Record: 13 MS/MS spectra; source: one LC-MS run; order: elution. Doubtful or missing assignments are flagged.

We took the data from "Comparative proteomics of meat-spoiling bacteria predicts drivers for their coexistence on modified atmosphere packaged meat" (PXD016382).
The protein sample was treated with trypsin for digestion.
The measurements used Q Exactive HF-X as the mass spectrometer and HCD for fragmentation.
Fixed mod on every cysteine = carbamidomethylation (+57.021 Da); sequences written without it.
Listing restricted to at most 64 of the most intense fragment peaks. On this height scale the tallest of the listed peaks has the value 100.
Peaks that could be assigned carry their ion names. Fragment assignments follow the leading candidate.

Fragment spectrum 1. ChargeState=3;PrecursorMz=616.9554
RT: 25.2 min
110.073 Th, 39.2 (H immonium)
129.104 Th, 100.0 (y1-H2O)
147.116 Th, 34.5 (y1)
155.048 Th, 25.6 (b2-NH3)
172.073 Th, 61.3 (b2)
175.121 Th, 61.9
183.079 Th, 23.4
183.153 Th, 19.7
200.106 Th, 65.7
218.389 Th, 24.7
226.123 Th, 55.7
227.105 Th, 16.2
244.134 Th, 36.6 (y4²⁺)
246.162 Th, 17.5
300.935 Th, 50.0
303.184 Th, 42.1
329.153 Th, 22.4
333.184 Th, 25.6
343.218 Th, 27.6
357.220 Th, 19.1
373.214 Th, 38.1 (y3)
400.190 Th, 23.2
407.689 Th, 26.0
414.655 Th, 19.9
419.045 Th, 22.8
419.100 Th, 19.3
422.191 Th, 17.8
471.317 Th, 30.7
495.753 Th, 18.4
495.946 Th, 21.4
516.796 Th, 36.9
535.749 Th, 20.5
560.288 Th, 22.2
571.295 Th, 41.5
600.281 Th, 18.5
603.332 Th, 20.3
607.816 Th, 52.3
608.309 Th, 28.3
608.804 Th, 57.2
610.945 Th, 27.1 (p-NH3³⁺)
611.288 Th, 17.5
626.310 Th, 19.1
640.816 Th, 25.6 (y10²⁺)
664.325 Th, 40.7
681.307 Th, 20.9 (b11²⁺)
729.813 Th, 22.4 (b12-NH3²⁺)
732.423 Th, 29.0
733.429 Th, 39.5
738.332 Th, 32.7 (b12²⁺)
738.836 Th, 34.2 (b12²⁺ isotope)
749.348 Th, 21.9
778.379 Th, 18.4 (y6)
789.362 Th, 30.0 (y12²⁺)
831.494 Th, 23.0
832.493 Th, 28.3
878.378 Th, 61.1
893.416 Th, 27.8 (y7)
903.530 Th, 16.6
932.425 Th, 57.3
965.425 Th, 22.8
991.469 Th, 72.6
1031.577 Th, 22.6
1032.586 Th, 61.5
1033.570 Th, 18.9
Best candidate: GNVCHHHLDYQNPEK picked at isotope +1, 0.99
Modifications: only the fixed ones
Bond coverage: 8 of 14

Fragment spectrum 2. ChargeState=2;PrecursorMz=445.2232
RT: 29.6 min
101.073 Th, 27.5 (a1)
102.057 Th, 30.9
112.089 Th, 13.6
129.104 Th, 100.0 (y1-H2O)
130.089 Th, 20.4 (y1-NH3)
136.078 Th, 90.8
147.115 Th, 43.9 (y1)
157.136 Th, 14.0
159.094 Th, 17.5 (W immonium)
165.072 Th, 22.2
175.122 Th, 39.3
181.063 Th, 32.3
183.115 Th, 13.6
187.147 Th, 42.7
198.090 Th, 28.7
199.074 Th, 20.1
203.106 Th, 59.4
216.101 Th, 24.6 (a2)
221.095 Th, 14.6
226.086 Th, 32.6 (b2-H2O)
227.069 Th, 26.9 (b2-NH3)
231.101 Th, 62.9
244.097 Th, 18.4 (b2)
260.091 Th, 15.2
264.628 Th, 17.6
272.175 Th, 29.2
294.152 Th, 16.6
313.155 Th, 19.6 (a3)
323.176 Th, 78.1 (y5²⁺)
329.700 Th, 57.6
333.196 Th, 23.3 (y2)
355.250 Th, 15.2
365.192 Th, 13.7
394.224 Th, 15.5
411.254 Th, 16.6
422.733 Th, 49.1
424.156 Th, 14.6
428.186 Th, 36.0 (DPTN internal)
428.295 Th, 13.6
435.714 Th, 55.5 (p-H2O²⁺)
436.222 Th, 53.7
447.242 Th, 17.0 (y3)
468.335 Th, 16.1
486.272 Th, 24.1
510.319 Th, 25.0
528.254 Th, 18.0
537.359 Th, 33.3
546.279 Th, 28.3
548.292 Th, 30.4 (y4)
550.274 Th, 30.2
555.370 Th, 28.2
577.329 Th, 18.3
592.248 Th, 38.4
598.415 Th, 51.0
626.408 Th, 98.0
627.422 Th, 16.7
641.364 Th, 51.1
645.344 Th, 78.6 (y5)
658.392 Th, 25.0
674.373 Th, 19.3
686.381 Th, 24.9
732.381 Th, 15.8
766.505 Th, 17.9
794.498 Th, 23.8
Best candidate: QDPTNWK picked at isotope +1, 0.99
Modifications: none
Bond coverage: 5 of 6

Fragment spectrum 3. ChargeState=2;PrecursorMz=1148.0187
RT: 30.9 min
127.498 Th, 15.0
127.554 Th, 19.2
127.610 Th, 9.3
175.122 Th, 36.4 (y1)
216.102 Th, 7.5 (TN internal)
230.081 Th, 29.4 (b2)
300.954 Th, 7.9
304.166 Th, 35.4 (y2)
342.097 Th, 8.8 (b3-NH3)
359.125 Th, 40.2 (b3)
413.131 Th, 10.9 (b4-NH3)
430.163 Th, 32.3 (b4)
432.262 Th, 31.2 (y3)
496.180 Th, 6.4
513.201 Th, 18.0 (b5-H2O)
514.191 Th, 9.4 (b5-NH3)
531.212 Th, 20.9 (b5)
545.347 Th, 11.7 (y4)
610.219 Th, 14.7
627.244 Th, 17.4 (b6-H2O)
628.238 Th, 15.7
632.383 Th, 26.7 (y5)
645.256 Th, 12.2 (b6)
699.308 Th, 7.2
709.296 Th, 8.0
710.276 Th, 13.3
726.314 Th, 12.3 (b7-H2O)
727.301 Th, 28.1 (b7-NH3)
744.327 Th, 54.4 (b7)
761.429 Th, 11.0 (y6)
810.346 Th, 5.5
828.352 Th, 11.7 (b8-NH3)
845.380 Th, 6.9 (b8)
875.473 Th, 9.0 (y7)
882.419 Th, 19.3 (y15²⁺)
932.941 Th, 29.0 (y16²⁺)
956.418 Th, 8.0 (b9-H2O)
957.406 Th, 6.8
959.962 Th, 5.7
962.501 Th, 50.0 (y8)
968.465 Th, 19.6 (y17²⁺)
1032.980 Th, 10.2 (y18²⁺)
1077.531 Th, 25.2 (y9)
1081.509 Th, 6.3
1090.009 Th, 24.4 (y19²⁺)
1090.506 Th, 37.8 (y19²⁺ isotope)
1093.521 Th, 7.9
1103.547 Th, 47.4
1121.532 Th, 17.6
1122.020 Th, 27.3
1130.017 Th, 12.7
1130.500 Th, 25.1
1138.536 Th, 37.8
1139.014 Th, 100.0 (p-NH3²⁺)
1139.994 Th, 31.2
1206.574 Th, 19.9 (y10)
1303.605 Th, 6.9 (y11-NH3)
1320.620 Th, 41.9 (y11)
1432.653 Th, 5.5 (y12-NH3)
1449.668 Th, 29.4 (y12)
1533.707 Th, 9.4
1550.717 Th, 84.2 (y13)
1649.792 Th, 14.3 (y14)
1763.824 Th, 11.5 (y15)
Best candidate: DNEATNVTENEDSNESLKER picked at isotope +1, 0.99
Modifications: none
Bond coverage: 19 of 19

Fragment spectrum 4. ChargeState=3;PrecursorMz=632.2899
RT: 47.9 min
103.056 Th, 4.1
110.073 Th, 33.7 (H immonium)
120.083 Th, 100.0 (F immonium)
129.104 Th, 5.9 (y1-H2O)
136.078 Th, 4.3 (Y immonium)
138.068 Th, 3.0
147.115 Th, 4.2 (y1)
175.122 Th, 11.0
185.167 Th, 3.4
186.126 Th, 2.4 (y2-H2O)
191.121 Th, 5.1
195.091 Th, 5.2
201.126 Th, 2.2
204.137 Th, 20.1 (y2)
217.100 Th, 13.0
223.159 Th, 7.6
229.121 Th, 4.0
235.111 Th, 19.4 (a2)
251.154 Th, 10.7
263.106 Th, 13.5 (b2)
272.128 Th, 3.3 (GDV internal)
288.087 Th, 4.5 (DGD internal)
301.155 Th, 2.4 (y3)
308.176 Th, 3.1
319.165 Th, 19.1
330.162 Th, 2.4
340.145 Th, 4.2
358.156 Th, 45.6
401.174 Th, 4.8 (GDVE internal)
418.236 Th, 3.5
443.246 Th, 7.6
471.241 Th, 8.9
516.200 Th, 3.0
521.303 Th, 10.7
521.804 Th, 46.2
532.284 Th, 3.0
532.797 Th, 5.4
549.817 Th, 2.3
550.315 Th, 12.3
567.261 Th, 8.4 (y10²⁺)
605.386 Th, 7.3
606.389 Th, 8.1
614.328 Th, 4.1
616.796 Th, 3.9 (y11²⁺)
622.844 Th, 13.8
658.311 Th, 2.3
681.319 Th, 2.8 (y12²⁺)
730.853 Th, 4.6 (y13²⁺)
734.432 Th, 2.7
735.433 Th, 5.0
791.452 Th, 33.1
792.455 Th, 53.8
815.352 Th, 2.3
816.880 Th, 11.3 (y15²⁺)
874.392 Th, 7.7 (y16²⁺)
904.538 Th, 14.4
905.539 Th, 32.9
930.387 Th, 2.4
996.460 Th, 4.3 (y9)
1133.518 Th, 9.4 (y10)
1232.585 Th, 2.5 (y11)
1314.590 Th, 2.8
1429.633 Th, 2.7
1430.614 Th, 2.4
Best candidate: FDGDVEVHDGYFNVN[Ammonia-loss]GK, 0.45 or FDGDVEVHDGYFN[Ammonia-loss]VNGK, 0.25
The peaks do not settle the modification site.

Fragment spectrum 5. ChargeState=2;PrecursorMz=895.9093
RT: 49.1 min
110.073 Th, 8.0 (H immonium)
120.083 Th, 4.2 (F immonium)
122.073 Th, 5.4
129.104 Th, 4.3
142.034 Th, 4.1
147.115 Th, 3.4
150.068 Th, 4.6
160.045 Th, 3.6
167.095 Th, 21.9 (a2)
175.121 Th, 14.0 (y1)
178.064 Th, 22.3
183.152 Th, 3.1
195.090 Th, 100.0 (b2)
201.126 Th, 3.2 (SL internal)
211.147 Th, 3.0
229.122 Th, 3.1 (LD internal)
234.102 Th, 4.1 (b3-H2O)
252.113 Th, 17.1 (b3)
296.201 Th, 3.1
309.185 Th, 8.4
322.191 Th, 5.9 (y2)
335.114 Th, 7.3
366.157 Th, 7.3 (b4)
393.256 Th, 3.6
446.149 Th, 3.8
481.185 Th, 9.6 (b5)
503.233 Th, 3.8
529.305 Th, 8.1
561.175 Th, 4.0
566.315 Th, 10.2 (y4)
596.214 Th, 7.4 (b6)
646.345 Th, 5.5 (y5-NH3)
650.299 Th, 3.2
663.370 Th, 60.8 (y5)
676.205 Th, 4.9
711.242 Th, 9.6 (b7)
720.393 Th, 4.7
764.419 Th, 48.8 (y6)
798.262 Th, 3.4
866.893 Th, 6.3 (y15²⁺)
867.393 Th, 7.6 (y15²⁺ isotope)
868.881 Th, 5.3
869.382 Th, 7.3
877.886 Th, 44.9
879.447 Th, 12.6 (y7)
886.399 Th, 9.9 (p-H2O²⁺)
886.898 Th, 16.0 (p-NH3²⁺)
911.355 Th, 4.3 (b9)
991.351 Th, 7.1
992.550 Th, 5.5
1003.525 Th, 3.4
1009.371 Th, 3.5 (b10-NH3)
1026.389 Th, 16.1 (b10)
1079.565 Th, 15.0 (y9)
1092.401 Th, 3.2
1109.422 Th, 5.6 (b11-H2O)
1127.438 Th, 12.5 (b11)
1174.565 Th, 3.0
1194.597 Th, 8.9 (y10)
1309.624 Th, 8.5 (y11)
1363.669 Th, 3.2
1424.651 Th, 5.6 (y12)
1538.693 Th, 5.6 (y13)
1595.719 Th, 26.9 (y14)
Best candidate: GHGNDDDSLDTPPFFR picked at isotope +1, 0.99
Modifications: none
Bond coverage: 13 of 15

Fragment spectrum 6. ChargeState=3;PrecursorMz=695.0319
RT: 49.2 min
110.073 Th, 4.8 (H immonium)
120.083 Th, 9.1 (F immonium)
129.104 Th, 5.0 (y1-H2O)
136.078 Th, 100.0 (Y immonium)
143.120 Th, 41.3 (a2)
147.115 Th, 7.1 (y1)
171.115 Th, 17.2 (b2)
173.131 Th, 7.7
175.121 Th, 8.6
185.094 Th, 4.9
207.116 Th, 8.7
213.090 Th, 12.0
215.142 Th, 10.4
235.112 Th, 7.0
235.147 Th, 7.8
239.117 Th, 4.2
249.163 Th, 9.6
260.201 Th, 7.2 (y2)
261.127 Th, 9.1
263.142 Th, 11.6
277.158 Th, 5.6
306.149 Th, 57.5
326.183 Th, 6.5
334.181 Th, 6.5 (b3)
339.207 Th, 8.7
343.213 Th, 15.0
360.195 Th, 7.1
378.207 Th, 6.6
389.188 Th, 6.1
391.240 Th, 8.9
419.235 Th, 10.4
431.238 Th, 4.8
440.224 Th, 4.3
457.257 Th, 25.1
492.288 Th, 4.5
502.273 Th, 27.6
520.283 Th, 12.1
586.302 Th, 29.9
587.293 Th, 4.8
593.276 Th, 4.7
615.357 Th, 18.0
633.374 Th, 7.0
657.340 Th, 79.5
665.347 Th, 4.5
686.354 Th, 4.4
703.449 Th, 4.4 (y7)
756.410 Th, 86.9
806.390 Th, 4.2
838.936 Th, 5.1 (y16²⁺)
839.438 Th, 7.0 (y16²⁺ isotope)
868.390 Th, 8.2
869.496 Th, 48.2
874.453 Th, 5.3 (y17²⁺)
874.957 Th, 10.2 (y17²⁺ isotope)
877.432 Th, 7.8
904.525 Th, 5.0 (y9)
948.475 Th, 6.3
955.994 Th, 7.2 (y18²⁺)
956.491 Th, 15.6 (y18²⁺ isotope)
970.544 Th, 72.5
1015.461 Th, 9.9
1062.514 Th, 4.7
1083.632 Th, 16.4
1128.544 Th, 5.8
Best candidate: AVYACASHGLFSNGATTILK picked at isotope +2, 0.80

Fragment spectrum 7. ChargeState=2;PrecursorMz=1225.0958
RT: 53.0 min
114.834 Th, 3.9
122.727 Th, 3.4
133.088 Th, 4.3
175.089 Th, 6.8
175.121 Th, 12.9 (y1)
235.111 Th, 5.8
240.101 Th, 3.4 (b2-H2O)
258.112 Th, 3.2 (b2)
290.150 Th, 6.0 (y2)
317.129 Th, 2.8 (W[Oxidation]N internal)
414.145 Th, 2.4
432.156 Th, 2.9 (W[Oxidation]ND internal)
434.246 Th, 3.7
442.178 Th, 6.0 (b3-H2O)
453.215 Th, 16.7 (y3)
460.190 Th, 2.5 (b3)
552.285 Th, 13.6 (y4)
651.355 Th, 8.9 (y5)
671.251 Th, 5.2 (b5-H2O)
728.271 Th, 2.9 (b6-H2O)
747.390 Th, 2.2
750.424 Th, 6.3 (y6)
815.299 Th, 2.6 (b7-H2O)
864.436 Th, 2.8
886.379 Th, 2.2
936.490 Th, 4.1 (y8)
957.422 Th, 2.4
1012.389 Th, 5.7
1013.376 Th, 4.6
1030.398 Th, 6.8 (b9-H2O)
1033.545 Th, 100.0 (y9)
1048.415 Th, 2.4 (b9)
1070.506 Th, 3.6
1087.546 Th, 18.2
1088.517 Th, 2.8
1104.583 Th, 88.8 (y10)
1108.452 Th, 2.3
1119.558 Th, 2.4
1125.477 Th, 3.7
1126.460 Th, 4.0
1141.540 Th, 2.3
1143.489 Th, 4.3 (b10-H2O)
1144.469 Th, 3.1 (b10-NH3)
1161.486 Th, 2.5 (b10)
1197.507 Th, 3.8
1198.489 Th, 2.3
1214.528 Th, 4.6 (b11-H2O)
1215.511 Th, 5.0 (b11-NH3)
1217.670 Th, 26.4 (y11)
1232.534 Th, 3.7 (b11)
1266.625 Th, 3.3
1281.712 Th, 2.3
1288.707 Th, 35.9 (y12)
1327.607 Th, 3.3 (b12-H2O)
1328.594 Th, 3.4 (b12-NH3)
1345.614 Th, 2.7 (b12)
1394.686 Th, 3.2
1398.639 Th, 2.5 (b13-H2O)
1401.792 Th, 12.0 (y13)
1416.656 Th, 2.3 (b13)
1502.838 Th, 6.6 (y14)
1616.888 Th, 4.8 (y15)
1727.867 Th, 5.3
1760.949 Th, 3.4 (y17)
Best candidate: EQW[Oxidation]NDGSNTLAIAPGEVVVYDR, 0.75

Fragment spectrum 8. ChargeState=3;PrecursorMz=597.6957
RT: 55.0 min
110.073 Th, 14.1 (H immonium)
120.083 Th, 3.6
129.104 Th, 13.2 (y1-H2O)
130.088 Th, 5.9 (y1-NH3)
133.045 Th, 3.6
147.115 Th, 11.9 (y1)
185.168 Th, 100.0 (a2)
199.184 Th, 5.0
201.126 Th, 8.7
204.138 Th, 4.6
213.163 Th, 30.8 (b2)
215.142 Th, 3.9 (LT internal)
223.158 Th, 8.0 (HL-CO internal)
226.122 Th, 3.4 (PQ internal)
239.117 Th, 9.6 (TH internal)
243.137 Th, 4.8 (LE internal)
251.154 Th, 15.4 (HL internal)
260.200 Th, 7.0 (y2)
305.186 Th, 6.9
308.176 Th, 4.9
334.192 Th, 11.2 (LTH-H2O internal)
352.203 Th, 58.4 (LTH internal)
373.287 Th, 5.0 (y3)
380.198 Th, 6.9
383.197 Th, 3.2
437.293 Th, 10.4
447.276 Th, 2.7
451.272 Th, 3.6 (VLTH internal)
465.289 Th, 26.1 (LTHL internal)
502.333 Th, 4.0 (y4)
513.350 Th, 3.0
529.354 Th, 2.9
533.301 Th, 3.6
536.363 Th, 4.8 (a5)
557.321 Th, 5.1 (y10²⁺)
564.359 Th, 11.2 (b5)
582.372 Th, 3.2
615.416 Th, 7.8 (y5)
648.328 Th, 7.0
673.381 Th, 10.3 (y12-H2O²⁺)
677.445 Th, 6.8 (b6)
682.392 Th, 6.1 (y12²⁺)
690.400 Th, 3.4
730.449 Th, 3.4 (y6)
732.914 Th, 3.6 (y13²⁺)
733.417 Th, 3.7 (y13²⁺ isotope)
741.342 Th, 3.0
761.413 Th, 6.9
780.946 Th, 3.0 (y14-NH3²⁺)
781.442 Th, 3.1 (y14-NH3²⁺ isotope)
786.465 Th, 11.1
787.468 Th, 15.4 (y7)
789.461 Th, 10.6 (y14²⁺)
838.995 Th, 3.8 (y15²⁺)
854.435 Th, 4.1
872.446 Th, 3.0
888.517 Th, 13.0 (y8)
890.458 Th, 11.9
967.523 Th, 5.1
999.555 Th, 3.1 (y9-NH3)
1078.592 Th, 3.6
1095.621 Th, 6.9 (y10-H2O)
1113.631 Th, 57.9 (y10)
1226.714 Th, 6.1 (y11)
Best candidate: LVLTHLPQTGDLELLK picked at isotope +1, 0.99
Modifications: none
Bond coverage: 14 of 15

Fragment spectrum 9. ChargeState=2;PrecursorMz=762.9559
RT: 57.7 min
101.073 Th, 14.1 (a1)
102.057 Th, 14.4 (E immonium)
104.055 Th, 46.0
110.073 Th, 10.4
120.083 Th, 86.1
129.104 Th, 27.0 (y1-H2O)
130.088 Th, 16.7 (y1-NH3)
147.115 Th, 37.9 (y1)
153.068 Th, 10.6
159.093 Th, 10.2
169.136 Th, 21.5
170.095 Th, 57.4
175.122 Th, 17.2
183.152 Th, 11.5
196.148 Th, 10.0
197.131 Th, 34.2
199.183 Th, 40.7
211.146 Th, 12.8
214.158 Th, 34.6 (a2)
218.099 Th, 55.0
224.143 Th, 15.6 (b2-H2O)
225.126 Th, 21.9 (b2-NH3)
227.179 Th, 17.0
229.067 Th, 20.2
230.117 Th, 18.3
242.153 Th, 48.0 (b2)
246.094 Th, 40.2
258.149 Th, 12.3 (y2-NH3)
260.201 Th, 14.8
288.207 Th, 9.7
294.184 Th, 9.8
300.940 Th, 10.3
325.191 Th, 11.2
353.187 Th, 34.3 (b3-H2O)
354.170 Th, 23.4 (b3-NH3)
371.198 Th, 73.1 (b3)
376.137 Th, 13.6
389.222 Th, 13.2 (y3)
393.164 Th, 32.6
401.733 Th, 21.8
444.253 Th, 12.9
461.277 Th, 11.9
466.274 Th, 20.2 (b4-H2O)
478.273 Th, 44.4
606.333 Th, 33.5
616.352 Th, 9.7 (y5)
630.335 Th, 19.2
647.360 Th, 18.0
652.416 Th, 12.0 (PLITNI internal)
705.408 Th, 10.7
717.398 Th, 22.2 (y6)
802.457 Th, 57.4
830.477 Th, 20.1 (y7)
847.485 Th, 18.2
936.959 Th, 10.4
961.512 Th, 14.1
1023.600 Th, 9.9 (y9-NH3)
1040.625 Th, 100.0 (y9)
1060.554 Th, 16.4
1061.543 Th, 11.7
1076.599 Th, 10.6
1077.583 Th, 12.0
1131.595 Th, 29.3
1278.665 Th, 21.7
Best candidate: QLEIPLITNINQK picked at isotope +1, 0.95
Modifications: none
Bond coverage: 8 of 12

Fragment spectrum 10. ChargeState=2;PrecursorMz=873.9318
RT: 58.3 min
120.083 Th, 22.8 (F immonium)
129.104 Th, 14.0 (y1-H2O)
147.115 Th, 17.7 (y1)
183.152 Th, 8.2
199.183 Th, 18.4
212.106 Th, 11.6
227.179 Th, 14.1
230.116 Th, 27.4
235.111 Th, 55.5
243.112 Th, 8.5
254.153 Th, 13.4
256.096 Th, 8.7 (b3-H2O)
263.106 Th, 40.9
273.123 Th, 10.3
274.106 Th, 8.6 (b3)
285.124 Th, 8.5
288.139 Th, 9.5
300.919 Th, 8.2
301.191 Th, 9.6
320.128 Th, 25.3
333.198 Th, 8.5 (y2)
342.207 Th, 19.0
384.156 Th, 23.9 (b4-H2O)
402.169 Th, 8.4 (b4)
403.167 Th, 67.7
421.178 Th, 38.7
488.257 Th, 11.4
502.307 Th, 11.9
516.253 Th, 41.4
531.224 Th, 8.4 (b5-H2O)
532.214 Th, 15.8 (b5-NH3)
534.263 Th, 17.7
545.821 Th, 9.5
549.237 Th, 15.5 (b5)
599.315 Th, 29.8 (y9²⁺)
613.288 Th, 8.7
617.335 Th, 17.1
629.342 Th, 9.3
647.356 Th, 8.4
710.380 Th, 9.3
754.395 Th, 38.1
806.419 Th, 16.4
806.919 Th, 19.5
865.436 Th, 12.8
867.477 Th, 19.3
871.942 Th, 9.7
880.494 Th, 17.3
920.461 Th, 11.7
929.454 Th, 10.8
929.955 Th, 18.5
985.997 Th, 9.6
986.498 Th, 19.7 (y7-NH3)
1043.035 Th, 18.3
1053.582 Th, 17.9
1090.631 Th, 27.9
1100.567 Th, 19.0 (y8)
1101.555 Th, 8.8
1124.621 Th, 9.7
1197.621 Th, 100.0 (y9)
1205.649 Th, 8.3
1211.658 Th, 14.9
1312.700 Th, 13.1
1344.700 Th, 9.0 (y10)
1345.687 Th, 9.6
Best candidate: GDTQFPPLNWQEWK picked at isotope +1, 0.90
Modifications: none
Bond coverage: 6 of 13

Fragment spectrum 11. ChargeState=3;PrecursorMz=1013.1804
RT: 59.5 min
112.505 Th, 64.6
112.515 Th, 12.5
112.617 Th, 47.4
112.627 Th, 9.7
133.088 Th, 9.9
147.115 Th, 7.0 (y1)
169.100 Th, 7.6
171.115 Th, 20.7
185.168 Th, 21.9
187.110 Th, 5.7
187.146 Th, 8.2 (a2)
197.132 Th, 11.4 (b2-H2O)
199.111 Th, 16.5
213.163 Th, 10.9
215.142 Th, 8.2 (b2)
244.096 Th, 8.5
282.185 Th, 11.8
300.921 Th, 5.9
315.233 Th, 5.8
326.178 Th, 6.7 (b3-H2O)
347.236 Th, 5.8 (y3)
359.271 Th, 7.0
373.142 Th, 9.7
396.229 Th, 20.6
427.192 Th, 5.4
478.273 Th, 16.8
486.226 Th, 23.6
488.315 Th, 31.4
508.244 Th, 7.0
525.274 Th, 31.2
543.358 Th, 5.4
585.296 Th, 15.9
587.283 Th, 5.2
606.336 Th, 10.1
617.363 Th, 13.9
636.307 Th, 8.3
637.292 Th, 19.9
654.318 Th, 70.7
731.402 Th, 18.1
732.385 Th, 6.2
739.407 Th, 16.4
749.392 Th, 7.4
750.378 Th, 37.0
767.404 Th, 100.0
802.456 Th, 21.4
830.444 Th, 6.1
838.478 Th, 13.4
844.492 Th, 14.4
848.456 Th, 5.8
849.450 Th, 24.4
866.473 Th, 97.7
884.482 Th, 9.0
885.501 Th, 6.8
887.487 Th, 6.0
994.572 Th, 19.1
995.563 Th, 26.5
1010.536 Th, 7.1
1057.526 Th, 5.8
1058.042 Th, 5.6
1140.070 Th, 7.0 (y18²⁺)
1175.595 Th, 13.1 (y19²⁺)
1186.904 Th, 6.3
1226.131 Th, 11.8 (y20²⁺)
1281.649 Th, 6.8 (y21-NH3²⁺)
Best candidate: ITENQTADDYLILNWDQEELRELSK picked at isotope +1, 0.55

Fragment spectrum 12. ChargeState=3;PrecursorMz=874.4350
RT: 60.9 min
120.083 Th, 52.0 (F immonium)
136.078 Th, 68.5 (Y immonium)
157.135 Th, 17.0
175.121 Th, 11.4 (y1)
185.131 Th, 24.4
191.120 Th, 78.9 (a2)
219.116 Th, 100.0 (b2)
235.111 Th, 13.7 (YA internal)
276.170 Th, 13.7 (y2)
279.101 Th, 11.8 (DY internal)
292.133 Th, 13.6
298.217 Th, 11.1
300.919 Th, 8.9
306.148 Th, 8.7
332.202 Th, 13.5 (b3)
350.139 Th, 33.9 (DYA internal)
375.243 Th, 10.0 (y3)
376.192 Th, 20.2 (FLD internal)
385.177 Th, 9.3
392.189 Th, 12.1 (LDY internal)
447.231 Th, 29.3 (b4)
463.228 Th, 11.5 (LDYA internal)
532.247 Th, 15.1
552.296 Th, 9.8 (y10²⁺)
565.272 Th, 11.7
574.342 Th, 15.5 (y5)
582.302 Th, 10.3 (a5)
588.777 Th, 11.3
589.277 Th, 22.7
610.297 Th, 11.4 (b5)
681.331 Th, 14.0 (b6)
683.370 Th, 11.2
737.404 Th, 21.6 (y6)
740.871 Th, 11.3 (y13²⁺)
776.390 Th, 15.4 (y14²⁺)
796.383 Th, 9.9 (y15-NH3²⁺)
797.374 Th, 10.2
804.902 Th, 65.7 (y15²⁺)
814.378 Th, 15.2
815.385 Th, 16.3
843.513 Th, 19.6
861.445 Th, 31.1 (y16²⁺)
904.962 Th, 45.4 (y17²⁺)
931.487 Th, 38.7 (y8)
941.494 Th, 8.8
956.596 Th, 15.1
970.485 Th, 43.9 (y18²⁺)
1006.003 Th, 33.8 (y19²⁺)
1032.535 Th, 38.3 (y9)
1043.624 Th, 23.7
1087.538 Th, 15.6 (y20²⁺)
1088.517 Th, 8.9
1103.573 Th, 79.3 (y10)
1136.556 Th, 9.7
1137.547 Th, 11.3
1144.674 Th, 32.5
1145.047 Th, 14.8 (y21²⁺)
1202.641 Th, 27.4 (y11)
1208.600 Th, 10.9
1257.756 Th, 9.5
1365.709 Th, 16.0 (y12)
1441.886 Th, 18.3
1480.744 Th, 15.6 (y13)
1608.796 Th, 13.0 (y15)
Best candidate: AFLDYAMSLGADYVATGHYAQVTR picked at isotope +1, 0.99
Modifications: none
Bond coverage: 20 of 23

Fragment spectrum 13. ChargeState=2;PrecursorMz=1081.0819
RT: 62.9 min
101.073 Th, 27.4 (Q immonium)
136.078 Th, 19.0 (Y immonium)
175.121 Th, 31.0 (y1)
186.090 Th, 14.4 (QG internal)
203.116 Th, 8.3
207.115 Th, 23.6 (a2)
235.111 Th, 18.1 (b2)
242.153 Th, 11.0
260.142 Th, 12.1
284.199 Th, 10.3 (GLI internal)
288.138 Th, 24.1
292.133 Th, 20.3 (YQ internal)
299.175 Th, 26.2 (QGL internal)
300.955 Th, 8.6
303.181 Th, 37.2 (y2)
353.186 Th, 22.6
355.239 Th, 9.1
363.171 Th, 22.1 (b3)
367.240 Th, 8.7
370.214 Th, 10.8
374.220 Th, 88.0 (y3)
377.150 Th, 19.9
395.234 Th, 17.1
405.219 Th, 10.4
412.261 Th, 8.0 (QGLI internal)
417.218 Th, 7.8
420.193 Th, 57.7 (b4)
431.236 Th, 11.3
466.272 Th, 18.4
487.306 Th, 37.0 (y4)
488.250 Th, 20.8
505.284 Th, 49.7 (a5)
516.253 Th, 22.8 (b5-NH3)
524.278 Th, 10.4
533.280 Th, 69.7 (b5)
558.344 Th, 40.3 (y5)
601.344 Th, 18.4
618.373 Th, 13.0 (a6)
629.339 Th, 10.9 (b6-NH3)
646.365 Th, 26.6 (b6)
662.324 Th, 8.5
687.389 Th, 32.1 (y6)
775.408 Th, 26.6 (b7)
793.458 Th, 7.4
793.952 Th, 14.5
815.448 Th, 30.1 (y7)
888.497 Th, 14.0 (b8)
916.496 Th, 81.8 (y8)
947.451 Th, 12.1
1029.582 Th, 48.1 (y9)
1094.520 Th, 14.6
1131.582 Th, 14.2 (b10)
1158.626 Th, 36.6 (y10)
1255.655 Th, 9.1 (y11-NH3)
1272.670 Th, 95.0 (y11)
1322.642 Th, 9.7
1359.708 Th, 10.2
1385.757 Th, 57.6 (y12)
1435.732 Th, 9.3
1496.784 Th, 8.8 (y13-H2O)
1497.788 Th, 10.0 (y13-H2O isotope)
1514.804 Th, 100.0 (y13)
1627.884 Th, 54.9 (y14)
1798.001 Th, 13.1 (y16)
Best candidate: AYQGLIELNEITQEALAQR picked at isotope +1, 0.99
Modifications: none
Bond coverage: 17 of 18